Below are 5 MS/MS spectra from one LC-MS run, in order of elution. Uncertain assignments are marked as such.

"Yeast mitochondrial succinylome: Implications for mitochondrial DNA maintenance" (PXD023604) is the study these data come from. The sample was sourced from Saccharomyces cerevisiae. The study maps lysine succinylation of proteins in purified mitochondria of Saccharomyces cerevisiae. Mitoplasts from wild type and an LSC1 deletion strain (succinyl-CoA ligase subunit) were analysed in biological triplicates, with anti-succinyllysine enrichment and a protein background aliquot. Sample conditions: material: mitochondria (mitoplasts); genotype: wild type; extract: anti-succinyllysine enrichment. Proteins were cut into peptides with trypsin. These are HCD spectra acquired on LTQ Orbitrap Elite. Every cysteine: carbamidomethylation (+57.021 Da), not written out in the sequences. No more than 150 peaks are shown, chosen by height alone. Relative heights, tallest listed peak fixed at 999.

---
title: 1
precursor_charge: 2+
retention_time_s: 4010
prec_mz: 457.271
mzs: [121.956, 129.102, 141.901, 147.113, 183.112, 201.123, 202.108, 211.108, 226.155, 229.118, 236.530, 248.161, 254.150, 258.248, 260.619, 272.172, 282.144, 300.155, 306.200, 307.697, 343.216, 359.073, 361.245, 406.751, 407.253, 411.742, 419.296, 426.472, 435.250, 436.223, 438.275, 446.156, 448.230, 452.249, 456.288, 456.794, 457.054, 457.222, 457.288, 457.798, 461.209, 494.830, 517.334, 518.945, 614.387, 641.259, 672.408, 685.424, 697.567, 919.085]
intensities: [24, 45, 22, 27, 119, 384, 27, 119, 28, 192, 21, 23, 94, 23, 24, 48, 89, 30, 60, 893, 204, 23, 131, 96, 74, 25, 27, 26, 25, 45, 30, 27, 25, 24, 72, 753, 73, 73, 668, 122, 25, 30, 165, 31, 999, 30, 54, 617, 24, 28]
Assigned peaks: 129.102 is y1-H2O, 147.113 is y1, 201.123 is a2, 211.108 is b2-H2O, 229.118 is b2, 248.161 is y2, 254.150 is int. PGV, 282.144 is b3-H2O, 300.155 is b3, 307.697 is y6++, 343.216 is y7++, 361.245 is y3, 436.223 is b5-H2O, 517.334 is y5, 614.387 is y6, 685.424 is y7
Peptide: EVAPGVLTK (prob. 0.99)
Organism: Saccharomyces cerevisiae
Termini: one end was not made by the enzyme

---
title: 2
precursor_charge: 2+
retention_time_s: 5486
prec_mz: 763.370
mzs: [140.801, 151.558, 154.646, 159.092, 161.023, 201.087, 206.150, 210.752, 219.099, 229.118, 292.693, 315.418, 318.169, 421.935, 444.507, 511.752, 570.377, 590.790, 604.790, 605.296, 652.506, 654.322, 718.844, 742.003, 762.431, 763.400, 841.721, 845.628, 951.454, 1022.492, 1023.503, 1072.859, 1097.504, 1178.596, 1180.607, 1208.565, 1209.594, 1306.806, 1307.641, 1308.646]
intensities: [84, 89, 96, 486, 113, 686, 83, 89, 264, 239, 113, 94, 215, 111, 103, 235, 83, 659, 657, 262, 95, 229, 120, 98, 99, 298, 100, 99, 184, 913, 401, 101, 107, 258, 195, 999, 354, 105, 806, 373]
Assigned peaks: 159.092 is immonium W, 201.087 is y2-H2O, 219.099 is y2, 229.118 is int. VE, 318.169 is y3, 511.752 is b9++, 604.790 is b10++, 605.296 is b10++ M+1, 654.322 is b11++, 718.844 is b12++, 951.454 is b8, 1022.492 is b9, 1023.503 is b9 M+1, 1208.565 is b10, 1307.641 is b11, 1308.646 is b11 M+1
Peptide: IVK[Succinyl]HSNGDAWVEA (prob. 0.40)

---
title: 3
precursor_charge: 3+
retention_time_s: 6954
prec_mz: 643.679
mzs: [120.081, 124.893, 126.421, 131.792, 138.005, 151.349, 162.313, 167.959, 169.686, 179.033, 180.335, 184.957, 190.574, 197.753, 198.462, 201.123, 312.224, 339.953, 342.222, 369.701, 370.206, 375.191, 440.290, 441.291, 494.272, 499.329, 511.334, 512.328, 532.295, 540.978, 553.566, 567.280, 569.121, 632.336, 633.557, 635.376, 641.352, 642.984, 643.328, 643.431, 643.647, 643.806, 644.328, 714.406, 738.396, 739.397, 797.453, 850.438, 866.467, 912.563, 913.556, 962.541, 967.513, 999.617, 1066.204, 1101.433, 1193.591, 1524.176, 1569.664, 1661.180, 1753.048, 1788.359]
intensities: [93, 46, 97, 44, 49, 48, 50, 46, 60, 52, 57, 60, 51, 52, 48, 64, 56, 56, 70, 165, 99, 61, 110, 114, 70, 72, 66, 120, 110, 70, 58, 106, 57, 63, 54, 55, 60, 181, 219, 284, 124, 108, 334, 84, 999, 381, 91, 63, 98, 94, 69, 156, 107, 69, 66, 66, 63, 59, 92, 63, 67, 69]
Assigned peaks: 120.081 is immonium F, 369.701 is y6++, 370.206 is y6++ M+1, 494.272 is y4, 499.329 is b5, 532.295 is b10++, 641.352 is y5, 714.406 is b7, 738.396 is y6, 739.397 is y6 M+1, 797.453 is b8-H2O, 866.467 is y7, 962.541 is b9, 967.513 is y8
Peptide: KSAVLNTTFTQPFFTAR (prob. 0.90)
Organism: Saccharomyces cerevisiae
Termini: one end was not made by the enzyme

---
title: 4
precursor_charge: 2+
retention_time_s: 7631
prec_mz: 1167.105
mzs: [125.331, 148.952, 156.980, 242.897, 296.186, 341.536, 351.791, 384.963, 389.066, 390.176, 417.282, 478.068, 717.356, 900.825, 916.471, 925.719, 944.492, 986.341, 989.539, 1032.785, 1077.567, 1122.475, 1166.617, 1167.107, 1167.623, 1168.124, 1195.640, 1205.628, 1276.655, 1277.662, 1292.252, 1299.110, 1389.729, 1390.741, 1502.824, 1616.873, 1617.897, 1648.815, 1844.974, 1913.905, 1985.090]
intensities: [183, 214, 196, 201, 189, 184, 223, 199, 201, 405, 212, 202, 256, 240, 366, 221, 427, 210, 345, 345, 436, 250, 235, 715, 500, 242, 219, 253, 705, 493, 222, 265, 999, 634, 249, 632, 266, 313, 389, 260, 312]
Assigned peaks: 390.176 is b3, 717.356 is b5, 944.492 is b7, 989.539 is y9, 1167.107 is prec++, 1205.628 is y11, 1276.655 is y12, 1277.662 is y12 M+1, 1389.729 is y13, 1390.741 is y13 M+1, 1502.824 is y14, 1616.873 is y15, 1844.974 is y16
Peptide: FQNVK[Succinyl]NILAESNSSLDNIVK (prob. 0.40)

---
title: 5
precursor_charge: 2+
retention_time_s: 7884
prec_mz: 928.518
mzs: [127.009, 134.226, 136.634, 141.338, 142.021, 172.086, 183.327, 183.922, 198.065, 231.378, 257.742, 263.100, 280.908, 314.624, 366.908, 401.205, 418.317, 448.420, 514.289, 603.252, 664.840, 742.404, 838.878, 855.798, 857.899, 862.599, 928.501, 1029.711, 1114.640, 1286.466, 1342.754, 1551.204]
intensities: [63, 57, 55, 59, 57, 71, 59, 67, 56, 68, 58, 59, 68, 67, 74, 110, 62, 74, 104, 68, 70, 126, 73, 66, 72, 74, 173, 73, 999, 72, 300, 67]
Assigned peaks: 401.205 is b4, 514.289 is b5, 742.404 is b6, 1114.640 is y10, 1342.754 is y11
Peptide: SIAELK[Succinyl]PDLLDLSTLK (prob. 0.40)